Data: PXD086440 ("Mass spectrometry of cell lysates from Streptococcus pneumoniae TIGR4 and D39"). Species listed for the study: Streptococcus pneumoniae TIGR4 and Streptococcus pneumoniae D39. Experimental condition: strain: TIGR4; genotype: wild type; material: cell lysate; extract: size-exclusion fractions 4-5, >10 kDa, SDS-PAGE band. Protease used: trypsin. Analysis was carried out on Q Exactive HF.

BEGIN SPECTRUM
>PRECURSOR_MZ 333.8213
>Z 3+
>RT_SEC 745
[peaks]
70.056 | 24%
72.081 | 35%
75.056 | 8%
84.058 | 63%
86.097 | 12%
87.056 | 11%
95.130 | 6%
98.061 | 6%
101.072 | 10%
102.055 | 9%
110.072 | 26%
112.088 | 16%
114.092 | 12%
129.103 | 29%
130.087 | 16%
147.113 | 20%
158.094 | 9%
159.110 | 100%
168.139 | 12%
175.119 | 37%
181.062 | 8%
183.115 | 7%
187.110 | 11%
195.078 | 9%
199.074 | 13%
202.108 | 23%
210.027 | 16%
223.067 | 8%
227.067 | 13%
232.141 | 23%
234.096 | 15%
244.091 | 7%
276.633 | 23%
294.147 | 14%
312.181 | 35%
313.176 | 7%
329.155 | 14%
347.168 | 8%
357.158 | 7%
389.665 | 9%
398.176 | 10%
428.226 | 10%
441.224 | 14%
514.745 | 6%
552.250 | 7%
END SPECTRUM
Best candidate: SVEDQEHR 90%
Bonds covered: 4 of 7; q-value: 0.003; Measured neutral mass: 998.442 Da; Order not shown by the fragments: S1-V2, E3-Q5
Interpreted peaks: 159.11 -> a2; 175.12 -> y1; 72.08 -> imm(V); 312.18 -> y2; 110.07 -> imm(H); 276.63 -> y4-NH3++; 112.09 -> imm(R-NH3); 441.22 -> y3; 187.11 -> b2; 101.07 -> imm(Q); 398.18 -> y6-H2O++; 158.09 -> y1-NH3; 102.06 -> imm(E); 552.25 -> y4-NH3